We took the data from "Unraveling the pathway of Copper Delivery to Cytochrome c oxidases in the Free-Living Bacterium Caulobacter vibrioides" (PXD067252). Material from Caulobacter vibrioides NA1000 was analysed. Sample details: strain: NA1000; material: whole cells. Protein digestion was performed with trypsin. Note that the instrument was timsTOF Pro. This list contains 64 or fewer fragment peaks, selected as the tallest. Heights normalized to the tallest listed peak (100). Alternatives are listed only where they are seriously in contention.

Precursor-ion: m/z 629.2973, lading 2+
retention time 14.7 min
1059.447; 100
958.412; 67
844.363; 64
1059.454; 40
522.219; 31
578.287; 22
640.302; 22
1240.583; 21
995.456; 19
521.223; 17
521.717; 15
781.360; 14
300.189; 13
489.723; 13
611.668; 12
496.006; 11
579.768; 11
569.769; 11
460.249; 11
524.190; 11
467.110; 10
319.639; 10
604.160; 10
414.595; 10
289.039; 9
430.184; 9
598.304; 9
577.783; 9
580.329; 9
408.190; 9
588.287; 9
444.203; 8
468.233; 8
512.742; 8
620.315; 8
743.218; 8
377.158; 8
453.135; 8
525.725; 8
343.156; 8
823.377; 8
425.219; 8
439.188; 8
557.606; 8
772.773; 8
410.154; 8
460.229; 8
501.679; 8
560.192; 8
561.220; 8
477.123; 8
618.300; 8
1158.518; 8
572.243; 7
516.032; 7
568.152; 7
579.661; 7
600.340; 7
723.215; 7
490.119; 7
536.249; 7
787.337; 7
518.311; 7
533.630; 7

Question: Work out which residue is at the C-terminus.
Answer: The residue is arginine (R).

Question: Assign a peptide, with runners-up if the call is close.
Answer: VVTNGM(ox)SQYSR
Match confidence: 99%

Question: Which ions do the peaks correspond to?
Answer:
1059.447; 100 [unknown]
958.412; 67 [y8+]
844.363; 64 [y7+]
1059.454; 40 [y9+]
522.219; 31 [unknown]
578.287; 22 [unknown]
640.302; 22 [y5+]
1240.583; 21 [unknown]
995.456; 19 [y9-CH4SO+]
521.223; 17 [y9-H2O++]
521.717; 15 [y9-NH3++]
781.360; 14 [unknown]
300.189; 13 [b3+]
489.723; 13 [unknown]
611.668; 12 [unknown]
496.006; 11 [unknown]
579.768; 11 [y10++]
569.769; 11 [unknown]
460.249; 11 [unknown]
524.190; 11 [unknown]
467.110; 10 [unknown]
319.639; 10 [unknown]
604.160; 10 [unknown]
414.595; 10 [unknown]
289.039; 9 [unknown]
430.184; 9 [unknown]
598.304; 9 [unknown]
577.783; 9 [unknown]
580.329; 9 [unknown]
408.190; 9 [y3-NH3+]
588.287; 9 [unknown]
444.203; 8 [unknown]
468.233; 8 [unknown]
512.742; 8 [unknown]
620.315; 8 [unknown]
743.218; 8 [unknown]
377.158; 8 [unknown]
453.135; 8 [unknown]
525.725; 8 [unknown]
343.156; 8 [unknown]
823.377; 8 [unknown]
425.219; 8 [y3+]
439.188; 8 [unknown]
557.606; 8 [unknown]
772.773; 8 [unknown]
410.154; 8 [unknown]
460.229; 8 [unknown]
501.679; 8 [unknown]
560.192; 8 [unknown]
561.220; 8 [unknown]
477.123; 8 [unknown]
618.300; 8 [b6+]
1158.518; 8 [y10+]
572.243; 7 [unknown]
516.032; 7 [unknown]
568.152; 7 [unknown]
579.661; 7 [unknown]
600.340; 7 [unknown]
723.215; 7 [unknown]
490.119; 7 [unknown]
536.249; 7 [y4-NH3+]
787.337; 7 [y6+]
518.311; 7 [unknown]
533.630; 7 [unknown]

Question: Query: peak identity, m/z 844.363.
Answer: The m/z 844.363 peak is y7+, meaning the last 7 residues (GMSQYSR), charge 1+.

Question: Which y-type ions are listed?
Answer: y3, y5, y6, y7, y8, y9 and y10.